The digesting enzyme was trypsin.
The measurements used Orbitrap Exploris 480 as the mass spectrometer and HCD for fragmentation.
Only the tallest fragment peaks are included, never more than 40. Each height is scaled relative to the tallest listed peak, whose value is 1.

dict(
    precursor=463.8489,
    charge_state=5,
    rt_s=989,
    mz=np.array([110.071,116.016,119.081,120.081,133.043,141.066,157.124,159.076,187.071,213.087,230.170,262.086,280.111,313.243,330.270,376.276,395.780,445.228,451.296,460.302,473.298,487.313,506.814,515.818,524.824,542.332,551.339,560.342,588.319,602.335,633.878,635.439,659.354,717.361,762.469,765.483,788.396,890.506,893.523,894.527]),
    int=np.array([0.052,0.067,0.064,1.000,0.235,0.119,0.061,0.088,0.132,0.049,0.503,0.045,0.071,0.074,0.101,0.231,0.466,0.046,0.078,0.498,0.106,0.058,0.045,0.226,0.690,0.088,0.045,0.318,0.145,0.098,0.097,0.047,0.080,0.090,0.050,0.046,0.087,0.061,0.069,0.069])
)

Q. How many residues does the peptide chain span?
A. Peptide length = 14 residues.

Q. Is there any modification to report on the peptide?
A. Yes, the peptide has a TMT 6/10/11-plex tag on K4, carbamidomethylation on C7, a TMT 6/10/11-plex tag on K13 and a TMT 6/10/11-plex tag on K14.

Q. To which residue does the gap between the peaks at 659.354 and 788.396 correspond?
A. The gap comes to 129.042. The residue that fits is glutamate (E), residue mass 129.043.

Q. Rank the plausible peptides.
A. ADDK[+229.1629]ETC[+57.0215]FAEEGK[+229.1629]K[+229.1629]
P(correct): 99%
Close rivals: none in contention

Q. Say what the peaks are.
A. 376.276 y1 | 395.780 y3^2+ | 460.302 y4^2+ | 524.824 y5^2+ | 560.342 y6^2+ | 633.878 y7^2+ | 187.071 b2 | 659.354 b4 | 788.396 b5 | 445.228 b6^2+ | 451.296 y4-H2O^2+ | 515.818 y5-H2O^2+ | 551.339 y6-H2O^2+ | 159.076 a2 | 262.086 internal TC[+57.0215] | 588.319 internal DDK[+229.1629] | 602.335 internal DK[+229.1629]E | 717.361 internal DDK[+229.1629]E | 120.081 F immonium | 133.043 C(cam) immonium | 230.170 whole tag

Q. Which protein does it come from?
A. Albumin (ALB, P02768), residues 585 to 598.

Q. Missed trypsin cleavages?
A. 2; cleavage was missed after K4 and K13.

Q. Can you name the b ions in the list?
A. b2, b4, b5 and b6.

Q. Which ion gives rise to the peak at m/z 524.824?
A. The ion y5^2+ accounts for m/z 524.824: the last 5 residues (EEGKK), charge 2+.